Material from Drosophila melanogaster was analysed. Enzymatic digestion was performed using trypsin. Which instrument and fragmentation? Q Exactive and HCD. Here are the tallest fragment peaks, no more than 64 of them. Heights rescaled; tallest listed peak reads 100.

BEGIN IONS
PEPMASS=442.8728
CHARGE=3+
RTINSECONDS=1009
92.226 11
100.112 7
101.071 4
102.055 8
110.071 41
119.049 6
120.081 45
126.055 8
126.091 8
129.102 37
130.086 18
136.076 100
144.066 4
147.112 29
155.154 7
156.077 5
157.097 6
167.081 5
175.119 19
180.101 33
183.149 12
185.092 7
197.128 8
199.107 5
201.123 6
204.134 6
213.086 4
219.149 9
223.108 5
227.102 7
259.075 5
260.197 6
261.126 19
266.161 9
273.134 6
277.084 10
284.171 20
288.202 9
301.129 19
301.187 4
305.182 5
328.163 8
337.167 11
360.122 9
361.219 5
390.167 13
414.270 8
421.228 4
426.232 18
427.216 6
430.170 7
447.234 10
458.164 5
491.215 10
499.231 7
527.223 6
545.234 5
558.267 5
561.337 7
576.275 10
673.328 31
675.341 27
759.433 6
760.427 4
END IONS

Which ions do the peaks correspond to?
147.11 [y1 +K] | 284.17 [y2 +H] | 447.23 [y3 +Y] | 576.28 [y4 +E] | 673.33 [y5 +P] | 337.17 [y5^2] | 261.13 [b2 +LM[Oxidation]] | 390.17 [b3 +E] | 491.22 [b4 +T] | 129.10 [y1-H2O] | 130.09 [y1-NH3] | 266.16 [y2-H2O] | 558.27 [y4-H2O] | 328.16 [y5-H2O^2] | 197.13 [b2-CH4SO] | 427.22 [b4-CH4SO] | 199.11 [internal PE-CO] | 227.10 [internal PE] | 259.08 [internal M[Oxidation]E-H2O] | 273.13 [internal YH-CO] | 277.08 [internal M[Oxidation]E] | 301.13 [internal YH] | 430.17 [internal EYH] | 527.22 [internal PEYH] | 102.06 [Imm-E] | 110.07 [Imm-H] | 136.08 [Imm-Y]

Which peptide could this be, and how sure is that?
LM[Oxidation]ETYPEYHK (99%)